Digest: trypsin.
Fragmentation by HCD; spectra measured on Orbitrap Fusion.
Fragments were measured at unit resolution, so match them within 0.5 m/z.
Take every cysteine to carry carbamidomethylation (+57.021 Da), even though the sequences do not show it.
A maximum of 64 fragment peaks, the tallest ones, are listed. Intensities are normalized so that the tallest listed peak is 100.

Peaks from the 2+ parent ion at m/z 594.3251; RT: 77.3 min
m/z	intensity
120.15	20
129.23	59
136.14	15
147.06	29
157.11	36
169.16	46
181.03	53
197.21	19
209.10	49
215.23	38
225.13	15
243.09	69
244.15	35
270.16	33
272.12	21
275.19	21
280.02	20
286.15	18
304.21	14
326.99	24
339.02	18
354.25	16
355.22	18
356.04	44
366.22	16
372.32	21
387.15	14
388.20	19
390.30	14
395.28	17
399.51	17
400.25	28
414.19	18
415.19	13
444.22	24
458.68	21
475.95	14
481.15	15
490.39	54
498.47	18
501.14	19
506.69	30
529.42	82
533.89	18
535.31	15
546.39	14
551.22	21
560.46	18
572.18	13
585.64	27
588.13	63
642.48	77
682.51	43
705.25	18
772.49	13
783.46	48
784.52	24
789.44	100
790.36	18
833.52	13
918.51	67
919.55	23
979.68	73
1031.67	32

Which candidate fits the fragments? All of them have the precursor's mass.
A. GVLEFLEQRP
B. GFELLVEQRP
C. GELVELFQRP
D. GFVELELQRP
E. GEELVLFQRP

Chosen: A (GVLEFLEQRP).

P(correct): 99%
Peak assignments: F immonium 120.15, a2 129.23, b2 157.11, b3 270.16, y2 272.12, y6^2 395.28, y3 400.25, y4 529.42, b5 546.39, precursor-H2O^2 585.64, y5 642.48, y6 789.44, y6 13C 790.36, y7 918.51, y7 13C 919.55, y8 1031.67